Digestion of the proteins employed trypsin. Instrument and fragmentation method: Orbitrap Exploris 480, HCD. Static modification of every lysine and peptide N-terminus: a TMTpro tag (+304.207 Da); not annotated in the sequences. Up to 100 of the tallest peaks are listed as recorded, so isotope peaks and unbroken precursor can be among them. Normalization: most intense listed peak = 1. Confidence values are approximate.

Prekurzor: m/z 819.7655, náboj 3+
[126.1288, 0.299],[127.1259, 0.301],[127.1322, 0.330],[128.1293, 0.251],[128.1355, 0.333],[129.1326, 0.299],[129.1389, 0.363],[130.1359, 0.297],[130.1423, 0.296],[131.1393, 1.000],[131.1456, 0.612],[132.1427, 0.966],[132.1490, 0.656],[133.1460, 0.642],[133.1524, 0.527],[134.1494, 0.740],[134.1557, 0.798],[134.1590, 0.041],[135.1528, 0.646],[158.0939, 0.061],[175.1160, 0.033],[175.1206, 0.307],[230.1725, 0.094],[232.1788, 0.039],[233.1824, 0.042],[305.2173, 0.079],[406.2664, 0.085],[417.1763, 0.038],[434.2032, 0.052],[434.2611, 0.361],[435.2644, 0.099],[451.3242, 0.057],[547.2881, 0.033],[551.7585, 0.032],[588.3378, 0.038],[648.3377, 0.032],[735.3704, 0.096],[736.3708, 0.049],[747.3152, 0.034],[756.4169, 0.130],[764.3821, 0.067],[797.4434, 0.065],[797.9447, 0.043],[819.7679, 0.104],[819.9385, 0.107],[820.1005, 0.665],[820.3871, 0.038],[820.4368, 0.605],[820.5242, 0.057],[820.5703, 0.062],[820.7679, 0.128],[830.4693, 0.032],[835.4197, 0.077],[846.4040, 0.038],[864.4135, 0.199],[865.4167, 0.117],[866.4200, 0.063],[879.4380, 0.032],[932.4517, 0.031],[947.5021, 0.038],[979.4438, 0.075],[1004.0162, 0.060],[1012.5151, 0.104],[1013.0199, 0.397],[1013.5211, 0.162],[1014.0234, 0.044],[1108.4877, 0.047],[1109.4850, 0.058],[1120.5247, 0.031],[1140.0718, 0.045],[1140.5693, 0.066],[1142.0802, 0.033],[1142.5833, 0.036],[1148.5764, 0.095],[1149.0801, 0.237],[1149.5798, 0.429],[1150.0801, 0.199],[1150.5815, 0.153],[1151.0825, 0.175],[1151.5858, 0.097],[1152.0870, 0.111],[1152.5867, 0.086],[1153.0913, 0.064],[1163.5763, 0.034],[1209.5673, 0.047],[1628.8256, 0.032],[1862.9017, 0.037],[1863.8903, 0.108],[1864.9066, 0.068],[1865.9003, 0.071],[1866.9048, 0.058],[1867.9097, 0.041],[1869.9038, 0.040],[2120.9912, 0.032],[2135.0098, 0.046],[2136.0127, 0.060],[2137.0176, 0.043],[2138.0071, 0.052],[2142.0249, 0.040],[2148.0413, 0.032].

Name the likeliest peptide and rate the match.
1. EPGLESKEDESTISGDR	near certain

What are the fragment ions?
126.1288 = reporter | 127.1259 = reporter | 127.1322 = reporter | 128.1293 = reporter | 128.1355 = reporter | 129.1326 = reporter | 129.1389 = reporter | 130.1359 = reporter | 130.1423 = reporter | 131.1393 = reporter | 131.1456 = reporter | 132.1427 = reporter | 132.1490 = reporter | 133.1460 = reporter | 133.1524 = reporter | 134.1494 = reporter | 134.1557 = reporter | 134.1590 = reporter | 135.1528 = reporter | 158.0939 = y1-NH3 | 175.1206 = y1 | 305.2173 = cleaved tag | 406.2664 = a1 | 417.1763 = y4-NH3 | 434.2032 = y4 | 434.2611 = b1 | 435.2644 = b1 iso1 | 547.2881 = y5 | 588.3378 = b3 | 648.3377 = y6 | 735.3704 = y7 | 736.3708 = y7 iso1 | 797.4434 = b9++ | 797.9447 = b9++ iso1 | 819.7679 = precursor+++ | 830.4693 = b5 | 846.4040 = y8-H2O | 864.4135 = y8 | 865.4167 = y8 iso1 | 866.4200 = y8 iso2 | 947.5021 = b12-NH3++ | 979.4438 = y9 | 1012.5151 = y16++ | 1108.4877 = y10 | 1109.4850 = y10 iso1 | 1142.0802 = b16++ | 1142.5833 = b16++ iso1

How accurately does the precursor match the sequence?
The m/z calculates to 819.7582, so the error is +8.9 ppm.

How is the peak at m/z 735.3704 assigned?
m/z 735.3704 is assigned as y7, that is, the last 7 residues (STISGDR), charge 1+.